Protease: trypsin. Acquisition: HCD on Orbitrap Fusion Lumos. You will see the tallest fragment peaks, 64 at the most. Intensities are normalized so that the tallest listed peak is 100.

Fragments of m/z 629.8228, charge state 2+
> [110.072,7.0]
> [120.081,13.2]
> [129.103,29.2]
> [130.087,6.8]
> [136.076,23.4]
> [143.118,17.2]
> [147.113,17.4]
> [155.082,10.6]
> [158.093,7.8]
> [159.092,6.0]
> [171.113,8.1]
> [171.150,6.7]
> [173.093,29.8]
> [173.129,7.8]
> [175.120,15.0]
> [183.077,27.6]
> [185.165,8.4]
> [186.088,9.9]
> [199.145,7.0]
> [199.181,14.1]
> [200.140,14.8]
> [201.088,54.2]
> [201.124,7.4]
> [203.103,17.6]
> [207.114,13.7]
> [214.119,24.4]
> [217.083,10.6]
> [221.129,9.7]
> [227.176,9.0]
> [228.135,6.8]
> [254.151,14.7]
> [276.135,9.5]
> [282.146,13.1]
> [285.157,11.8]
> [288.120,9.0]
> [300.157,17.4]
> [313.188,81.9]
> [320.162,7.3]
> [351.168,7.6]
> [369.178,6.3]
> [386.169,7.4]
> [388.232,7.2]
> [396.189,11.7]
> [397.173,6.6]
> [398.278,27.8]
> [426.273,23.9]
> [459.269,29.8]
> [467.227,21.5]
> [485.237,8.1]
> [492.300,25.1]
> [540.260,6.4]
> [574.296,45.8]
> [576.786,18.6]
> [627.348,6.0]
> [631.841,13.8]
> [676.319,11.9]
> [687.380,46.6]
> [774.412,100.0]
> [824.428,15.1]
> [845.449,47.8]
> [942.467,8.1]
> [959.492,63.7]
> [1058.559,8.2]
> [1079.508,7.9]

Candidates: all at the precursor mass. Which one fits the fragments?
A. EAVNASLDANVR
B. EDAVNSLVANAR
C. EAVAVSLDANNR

A (EAVNASLDANVR).

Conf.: 0.99
Ion assignments: [(175.120, "y1"), (388.232, "y3"), (459.269, "y4"), (574.296, "y5"), (687.380, "y6"), (774.412, "y7"), (845.449, "y8"), (959.492, "y9"), (1058.559, "y10"), (201.088, "b2"), (300.157, "b3"), (485.237, "b5"), (158.093, "y1-17"), (942.467, "y9-17"), (183.077, "b2-18"), (282.146, "b3-18"), (396.189, "b4-18"), (397.173, "b4-17"), (467.227, "b5-18"), (173.093, "a2"), (143.118, "AV-28 internal"), (171.113, "AV internal"), (173.129, "SL-28 internal"), (186.088, "NA internal"), (201.124, "SL internal"), (214.119, "VN internal"), (285.157, "AVN internal")]